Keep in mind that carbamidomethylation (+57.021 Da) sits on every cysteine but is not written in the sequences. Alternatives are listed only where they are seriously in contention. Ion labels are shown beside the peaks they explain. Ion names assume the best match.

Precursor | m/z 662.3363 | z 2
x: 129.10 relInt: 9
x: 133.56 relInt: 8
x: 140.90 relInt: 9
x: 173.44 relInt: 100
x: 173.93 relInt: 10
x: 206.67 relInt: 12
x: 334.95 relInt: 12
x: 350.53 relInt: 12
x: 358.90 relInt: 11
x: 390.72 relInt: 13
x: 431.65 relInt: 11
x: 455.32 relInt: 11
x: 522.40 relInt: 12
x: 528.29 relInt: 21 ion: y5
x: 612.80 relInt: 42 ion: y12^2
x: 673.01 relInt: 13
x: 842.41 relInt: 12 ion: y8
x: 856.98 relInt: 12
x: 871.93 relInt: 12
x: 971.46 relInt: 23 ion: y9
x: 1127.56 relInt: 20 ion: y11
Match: VPGVENAEGPAQR
Estimated probability: 0.90
Runners-up: -
Molecular formula: C55H90N18O20; Calculated monoisotopic mass: 1322.6579 Da; Explained intensity: 31%; Cleavages seen: 5 of 12; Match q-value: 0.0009; Precursor neutral mass: 1322.658 Da; Residues the ladder does not order: G3-V4, N6-E8, G9-R13

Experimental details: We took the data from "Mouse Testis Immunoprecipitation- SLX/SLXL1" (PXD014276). The analysed material came from Mus musculus. Sample details: material: testis lysate; treatment: SLX/SLXL1 antibody immunoprecipitation. Cleaved with trypsin. The fragmentation method was HCD.